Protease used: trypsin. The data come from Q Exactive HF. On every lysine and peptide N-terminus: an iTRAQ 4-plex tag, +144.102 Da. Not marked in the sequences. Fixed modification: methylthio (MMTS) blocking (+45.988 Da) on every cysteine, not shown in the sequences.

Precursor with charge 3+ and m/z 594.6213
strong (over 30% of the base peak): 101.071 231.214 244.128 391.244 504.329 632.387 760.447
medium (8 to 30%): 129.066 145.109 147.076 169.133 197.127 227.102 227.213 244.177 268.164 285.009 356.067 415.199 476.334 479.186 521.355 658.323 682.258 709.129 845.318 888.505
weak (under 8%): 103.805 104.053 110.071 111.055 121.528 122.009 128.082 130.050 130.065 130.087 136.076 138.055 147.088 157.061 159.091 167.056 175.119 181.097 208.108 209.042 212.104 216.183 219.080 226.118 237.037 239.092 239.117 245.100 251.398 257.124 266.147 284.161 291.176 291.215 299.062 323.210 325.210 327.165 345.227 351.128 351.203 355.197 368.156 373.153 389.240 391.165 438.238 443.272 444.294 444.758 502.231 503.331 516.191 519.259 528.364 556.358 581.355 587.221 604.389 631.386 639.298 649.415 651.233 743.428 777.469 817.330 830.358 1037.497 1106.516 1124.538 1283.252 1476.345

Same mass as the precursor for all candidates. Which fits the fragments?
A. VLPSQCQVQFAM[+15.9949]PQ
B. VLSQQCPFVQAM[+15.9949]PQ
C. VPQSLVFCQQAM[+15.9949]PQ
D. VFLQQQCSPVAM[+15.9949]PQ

Candidate D. The b and y ion matches total 4 for A, 5 for B, 4 for C and 12 for D.

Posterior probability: 99%
Matched peaks: 244.128: y2+, 632.387: b4+, 504.329: b3+, 760.447: b5+, 391.244: b2+, 101.071: Imm-Q, 415.199: internal PVAM[+15.9949], 147.076: y1+, 476.334: a3+, 268.164: internal PVA, 169.133: internal PV-CO, 145.109: intact tag, 244.177: b1+, 129.066: y1-H2O+, 658.323: y6+, 227.102: y2-NH3+, 197.127: internal PV, 888.505: b6+, 216.183: a1+, 604.389: a4+, 257.124: internal QQ, 355.197: internal SPVA, 130.050: y1-NH3+, 104.053: Imm-M, 1037.497: b7+, 1124.538: b8+, 1106.516: b8-H2O+, 391.165: y3+, 226.118: y2-H2O+, 373.153: y3-H2O+, 219.080: internal AM[+15.9949], 284.161: internal SPV, 327.165: y3-CH4SO+, 209.042: internal CS-CO, 266.147: internal SPV-H2O, 237.037: internal CS